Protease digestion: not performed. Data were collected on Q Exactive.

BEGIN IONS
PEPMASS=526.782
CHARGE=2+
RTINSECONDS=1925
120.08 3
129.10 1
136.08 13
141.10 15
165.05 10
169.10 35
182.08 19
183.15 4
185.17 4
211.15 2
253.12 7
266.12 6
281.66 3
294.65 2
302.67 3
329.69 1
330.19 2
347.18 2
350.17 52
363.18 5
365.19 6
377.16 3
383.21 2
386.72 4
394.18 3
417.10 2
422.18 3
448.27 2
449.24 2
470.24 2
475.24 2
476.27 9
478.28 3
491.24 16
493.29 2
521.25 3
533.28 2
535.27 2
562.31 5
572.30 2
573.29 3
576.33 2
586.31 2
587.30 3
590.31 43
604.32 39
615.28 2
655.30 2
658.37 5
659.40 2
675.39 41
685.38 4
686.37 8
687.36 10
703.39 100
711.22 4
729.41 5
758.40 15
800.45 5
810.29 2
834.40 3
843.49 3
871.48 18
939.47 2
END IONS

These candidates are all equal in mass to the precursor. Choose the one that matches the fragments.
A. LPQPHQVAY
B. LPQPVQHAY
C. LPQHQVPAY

Final answer: C, LPQHQVPAY.

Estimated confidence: 99%
Assignments: 136.08 is imm. Y, 141.10 is int(PA-CO), 169.10 is int(PA), 182.08 is y1, 183.15 is a2, 211.15 is b2, 253.12 is y2, 266.12 is int(QH), 302.67 is b5²⁺, 350.17 is y3, 363.18 is int(PQH), 365.19 is int(HQV), 394.18 is int(QHQ), 448.27 is a4, 449.24 is y4, 470.24 is y8²⁺, 476.27 is b4, 491.24 is int(PQHQ), 576.33 is a5, 586.31 is b5-H2O, 587.30 is b5-NH3, 590.31 is int(PQHQV), 604.32 is b5, 675.39 is a6, 685.38 is b6-H2O, 686.37 is b6-NH3, 687.36 is int(PQHQVP), 703.39 is b6, 800.45 is b7, 843.49 is a8, 871.48 is b8, 939.47 is y8